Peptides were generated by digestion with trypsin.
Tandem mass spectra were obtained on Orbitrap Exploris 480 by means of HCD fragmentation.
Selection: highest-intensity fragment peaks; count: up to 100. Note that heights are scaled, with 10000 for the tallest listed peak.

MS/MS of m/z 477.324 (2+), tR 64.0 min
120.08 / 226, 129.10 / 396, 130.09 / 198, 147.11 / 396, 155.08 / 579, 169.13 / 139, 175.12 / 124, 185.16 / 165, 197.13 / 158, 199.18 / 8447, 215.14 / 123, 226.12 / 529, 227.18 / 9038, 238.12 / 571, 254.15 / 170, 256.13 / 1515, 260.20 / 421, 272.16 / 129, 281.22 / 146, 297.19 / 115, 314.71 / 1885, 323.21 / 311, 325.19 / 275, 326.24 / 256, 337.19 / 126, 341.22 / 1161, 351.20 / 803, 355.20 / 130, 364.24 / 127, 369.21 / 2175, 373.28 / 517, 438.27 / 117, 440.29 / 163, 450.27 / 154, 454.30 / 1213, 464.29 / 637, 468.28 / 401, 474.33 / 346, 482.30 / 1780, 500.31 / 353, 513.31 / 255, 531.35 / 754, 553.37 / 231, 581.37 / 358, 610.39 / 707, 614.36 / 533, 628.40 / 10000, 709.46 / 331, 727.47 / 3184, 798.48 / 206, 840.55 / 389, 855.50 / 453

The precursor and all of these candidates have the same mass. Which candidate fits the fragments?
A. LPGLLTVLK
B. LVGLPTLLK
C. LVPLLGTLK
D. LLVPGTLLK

Final answer: D, LLVPGTLLK. Matched b and y ions stand at 3 for A, 6 for B, 4 for C and 13 for D.

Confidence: firm, 99%
Peak labels: y1-H2O 129.10, y1-NH3 130.09, y1 147.11, PG internal 155.08, VP-CO internal 169.13, VP internal 197.13, a2 199.18, TL internal 215.14, b2 227.18, PGT-H2O internal 238.12, VPG internal 254.15, PGT internal 256.13, y2 260.20, GTL internal 272.16, y6²⁺ 314.71, b3 326.24, VPGT internal 355.20, y7²⁺ 364.24, PGTL internal 369.21, y3 373.28, y4 474.33, PGTLL internal 482.30, y5 531.35, a6 553.37, b6 581.37, y6-H2O 610.39, y6 628.40, y7-H2O 709.46, y7 727.47, y8 840.55